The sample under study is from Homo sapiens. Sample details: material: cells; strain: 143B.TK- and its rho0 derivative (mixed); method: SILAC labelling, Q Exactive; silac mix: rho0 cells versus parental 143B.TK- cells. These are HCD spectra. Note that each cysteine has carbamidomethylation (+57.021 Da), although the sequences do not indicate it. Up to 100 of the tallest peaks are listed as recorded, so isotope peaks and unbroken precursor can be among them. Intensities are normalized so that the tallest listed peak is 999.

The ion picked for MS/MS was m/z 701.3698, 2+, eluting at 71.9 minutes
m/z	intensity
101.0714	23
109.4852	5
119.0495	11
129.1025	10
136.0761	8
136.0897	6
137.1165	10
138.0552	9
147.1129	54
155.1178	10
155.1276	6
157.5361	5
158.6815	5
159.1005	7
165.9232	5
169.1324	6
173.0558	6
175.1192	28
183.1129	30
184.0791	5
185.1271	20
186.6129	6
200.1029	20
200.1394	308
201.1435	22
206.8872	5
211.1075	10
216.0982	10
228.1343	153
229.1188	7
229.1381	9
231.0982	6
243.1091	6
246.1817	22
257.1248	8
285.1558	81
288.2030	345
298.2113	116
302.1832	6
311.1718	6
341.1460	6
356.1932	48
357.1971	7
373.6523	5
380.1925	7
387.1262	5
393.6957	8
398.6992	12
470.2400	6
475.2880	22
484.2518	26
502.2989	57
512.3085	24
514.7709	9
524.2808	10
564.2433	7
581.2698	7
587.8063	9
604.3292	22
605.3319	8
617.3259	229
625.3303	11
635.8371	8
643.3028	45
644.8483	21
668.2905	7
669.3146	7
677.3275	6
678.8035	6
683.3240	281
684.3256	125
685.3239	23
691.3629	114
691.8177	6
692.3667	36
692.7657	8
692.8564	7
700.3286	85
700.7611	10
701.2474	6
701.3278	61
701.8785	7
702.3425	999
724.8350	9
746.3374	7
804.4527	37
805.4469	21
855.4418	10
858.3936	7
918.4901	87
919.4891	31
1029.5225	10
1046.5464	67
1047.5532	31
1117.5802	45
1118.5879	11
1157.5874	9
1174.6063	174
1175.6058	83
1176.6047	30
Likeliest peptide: NLGAQNLSESAAVK (0.99)
Chemical formula: C58H100N18O22
Mass error: -0.6 ppm
Ion assignments:
200.1394: a2
1174.6063: y12
228.1343: b2
691.3629: y7
918.4901: y9
1175.6058: y12 isotope
285.1558: b3
1046.5464: y10
147.1129: y1
356.1932: b4
1117.5802: y11
804.4527: y8
692.3667: y7 isotope
1047.5532: y10 isotope
919.4891: y9 isotope
1176.6047: y12 2nd isotope
484.2518: b5
101.0714: imm Q
604.3292: y6
201.1435: a2 isotope
475.2880: y5
246.1817: y2
200.1029: int(AQ)
1118.5879: y11 isotope
211.1075: b2-NH3
129.1025: y1-H2O
1029.5225: y10-NH3
587.8063: y12^2
229.1381: b2 isotope
1157.5874: y12-NH3
514.7709: y10-H2O^2
635.8371: y13-NH3^2
257.1248: int(GAQ)
605.3319: y6 isotope
692.8564: precursor-NH3^2
357.1971: b4 isotope
581.2698: b6-NH3
243.1091: int(QN)